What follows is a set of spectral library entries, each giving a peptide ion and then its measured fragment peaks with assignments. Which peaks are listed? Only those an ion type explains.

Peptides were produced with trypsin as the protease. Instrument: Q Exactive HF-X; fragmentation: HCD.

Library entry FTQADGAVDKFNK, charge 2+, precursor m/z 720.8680
101.073 -> I=77.2 (immonium Q)
120.083 -> I=80.9 (immonium F)
129.104 -> I=40.0 (y1-H2O)
147.115 -> I=31.0 (y1)
200.105 -> I=19.9 (QA internal)
221.131 -> I=67.8 (a2)
230.117 -> I=28.3 (TQ internal)
231.116 -> I=38.5 (b2-H2O)
249.127 -> I=42.6 (b2)
261.159 -> I=34.3 (y2)
315.134 -> I=27.3 (QAD internal)
359.176 -> I=56.5 (b3-H2O)
377.187 -> I=27.1 (b3)
408.230 -> I=31.5 (y3)
448.225 -> I=23.2 (b4)
536.326 -> I=41.6 (y4)
563.252 -> I=20.6 (b5)
587.805 -> I=51.5 (y11-H2O 2+)
588.299 -> I=83.9 (y11-NH3 2+)
596.809 -> I=39.7 (y11 2+)
647.333 -> I=47.5 (y12 2+)
651.353 -> I=38.4 (y5)
711.859 -> I=29.9 (prec-H2O 2+)
712.360 -> I=30.1 (prec-NH3 2+)
750.425 -> I=32.7 (y6)
878.483 -> I=84.9 (y8)
993.513 -> I=90.6 (y9)
1064.550 -> I=100.0 (y10)
1175.587 -> I=23.2 (y11-NH3)
1192.619 -> I=25.6 (y11)
Chance of being right: 99%

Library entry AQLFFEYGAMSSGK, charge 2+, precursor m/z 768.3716
120.083 -> I=16.2 (immonium F)
129.104 -> I=14.7 (y1-H2O)
130.088 -> I=25.4 (y1-NH3)
147.115 -> I=43.8 (y1)
183.079 -> I=24.2 (b2-NH3)
186.126 -> I=15.3 (y2-H2O)
200.106 -> I=100.0 (b2)
313.191 -> I=40.1 (b3)
378.203 -> I=15.0 (y4)
509.244 -> I=11.0 (y5)
637.304 -> I=22.0 (y7)
800.365 -> I=23.0 (y8)
929.414 -> I=18.8 (y9)
1076.484 -> I=34.3 (y10)
1223.556 -> I=26.1 (y11)
1336.641 -> I=16.1 (y12)
Chance of being right: 99%

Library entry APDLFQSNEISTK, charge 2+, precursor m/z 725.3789
120.082 -> I=100.0 (immonium F)
129.104 -> I=12.5 (y1-H2O)
141.104 -> I=28.1 (a2)
147.114 -> I=12.9 (y1)
169.099 -> I=16.9 (b2)
284.128 -> I=57.6 (b3)
326.175 -> I=26.9 (PDL internal)
335.197 -> I=32.9 (y3)
369.218 -> I=32.4 (a4)
389.224 -> I=42.9 (LFQ internal)
397.213 -> I=28.4 (b4)
448.284 -> I=12.4 (y4)
516.288 -> I=16.4 (a5)
544.284 -> I=13.4 (b5)
689.855 -> I=28.1 (y12 2+)
690.352 -> I=29.0 (y12 2+ M+1)
778.403 -> I=33.6 (y7)
888.461 -> I=18.5 (y8-H2O)
906.462 -> I=27.8 (y8)
1053.533 -> I=44.4 (y9)
1166.621 -> I=13.5 (y10)
1281.641 -> I=15.6 (y11)
1282.635 -> I=16.7 (y11 M+1)
Chance of being right: 90%

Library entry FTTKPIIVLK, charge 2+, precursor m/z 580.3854
120.083 -> I=50.9 (immonium F)
129.104 -> I=100.0 (y1-H2O)
130.088 -> I=32.6 (y1-NH3)
147.115 -> I=62.1 (y1)
221.132 -> I=31.7 (a2)
249.126 -> I=18.6 (b2)
260.200 -> I=31.3 (y2)
423.301 -> I=20.8 (PIIV internal)
506.849 -> I=19.5 (y9 2+)
682.495 -> I=66.8 (y6)
911.641 -> I=24.0 (y8)
Chance of being right: 99%